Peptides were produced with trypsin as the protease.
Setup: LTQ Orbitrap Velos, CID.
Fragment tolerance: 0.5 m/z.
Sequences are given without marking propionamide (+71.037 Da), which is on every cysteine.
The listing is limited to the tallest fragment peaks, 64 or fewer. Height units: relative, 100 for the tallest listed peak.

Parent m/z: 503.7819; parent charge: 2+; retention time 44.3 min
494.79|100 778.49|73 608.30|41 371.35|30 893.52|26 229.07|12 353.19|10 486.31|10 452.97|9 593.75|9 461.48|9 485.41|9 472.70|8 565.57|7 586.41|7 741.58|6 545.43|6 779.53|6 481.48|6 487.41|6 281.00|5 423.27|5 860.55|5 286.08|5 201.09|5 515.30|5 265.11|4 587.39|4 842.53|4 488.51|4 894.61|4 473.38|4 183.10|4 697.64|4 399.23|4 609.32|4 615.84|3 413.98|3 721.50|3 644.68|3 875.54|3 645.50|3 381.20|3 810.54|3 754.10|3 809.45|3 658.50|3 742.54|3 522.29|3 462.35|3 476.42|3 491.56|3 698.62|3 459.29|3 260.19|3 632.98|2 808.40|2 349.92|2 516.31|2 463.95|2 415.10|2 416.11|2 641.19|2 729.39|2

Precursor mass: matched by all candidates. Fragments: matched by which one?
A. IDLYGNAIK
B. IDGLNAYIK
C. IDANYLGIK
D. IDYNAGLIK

IDGLNAYIK, candidate B. Matched fragment ions of the b and y series: 5 for A, 11 for B, 7 for C and 6 for D.

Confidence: 0.99
Peak annotations:
a2	201.09
b2	229.07
y2	260.19
b3	286.08
b4-H2O	381.20
b4	399.23
y3	423.27
a5	485.41
precursor-H2O 2+	494.79
y5	608.30
y5 isotope	609.32
y6	721.50
b7-H2O	729.39
y7	778.49
y7 isotope	779.53
b8-H2O	842.53
b8	860.55
y8-H2O	875.54
y8	893.52
y8 isotope	894.61